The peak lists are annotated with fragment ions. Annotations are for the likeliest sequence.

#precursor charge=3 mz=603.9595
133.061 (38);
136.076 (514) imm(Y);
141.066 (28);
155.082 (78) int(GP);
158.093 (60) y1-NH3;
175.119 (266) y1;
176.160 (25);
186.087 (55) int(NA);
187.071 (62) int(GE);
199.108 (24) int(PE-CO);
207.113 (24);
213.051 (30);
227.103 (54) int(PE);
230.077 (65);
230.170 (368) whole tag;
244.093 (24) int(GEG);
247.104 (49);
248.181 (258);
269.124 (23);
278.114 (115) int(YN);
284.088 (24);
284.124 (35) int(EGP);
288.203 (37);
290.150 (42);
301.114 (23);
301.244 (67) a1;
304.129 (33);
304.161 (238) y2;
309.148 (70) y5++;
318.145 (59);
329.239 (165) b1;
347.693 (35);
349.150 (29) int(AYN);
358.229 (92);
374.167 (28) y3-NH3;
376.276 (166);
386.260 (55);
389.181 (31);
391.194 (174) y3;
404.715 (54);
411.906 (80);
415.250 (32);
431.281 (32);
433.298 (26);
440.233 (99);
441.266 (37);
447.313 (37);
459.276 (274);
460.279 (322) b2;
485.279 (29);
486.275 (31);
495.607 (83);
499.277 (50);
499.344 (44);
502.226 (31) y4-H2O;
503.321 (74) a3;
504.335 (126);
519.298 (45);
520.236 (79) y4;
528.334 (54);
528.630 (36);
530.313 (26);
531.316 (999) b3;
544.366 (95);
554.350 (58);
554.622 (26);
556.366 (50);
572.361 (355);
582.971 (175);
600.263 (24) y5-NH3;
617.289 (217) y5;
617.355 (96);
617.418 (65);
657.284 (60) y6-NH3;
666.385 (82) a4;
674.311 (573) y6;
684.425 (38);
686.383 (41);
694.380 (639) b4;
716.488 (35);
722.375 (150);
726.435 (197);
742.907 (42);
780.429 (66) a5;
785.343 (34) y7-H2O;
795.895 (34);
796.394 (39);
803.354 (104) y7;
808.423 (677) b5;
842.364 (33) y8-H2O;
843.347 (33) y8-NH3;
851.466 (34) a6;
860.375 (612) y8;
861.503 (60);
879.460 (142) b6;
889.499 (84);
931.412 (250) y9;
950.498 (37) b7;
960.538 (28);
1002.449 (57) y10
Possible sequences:
1. [+229.1629]-VMAYNAAGEGPESER	0.99
Formula: C73[13C]4H121N20[15N]O27S
Calculated monoisotopic mass: 1808.8566 Da
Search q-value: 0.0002

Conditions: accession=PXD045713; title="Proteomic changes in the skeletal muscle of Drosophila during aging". Sample species: Drosophila melanogaster. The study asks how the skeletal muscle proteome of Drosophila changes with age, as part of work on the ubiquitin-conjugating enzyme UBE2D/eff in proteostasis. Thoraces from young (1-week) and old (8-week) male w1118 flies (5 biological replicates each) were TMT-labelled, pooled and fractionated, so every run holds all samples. Conditions of this sample: run type: fraction series; strain: w1118; material: thorax (skeletal muscle), male; mixed conditions: age 1 week and 8 weeks; fraction: 14. Protein cleavage by trypsin. Fragmentation: HCD; instrument: Orbitrap Fusion.